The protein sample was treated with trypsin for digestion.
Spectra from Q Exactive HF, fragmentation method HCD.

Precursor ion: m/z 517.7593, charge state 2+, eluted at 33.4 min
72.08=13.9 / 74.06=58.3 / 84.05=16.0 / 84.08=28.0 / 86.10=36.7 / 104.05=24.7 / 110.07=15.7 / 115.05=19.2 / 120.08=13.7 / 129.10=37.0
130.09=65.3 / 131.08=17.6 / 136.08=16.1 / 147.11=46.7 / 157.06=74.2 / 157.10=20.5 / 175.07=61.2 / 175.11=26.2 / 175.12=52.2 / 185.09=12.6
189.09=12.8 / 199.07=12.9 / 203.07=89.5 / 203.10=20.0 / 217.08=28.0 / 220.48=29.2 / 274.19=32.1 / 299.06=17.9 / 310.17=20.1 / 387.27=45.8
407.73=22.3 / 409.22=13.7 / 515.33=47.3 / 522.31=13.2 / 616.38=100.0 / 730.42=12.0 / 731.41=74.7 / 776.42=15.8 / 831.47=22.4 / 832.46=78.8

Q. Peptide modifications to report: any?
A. Negative.

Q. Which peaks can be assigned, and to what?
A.
m/z 616.38: y5
m/z 203.07: b2
m/z 832.46: y7
m/z 731.41: y6
m/z 175.07: a2
m/z 74.06: imm T
m/z 175.12: y1
m/z 515.33: y4
m/z 387.27: y3
m/z 86.10: imm L/I
m/z 274.19: y2
m/z 217.08: DT internal
m/z 407.73: y7-H2O^2
m/z 84.05: imm Q-NH3
m/z 72.08: imm V
m/z 199.07: DT-H2O internal
m/z 189.09: DT-CO internal

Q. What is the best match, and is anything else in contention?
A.
- SDTDTQLVR | 0.99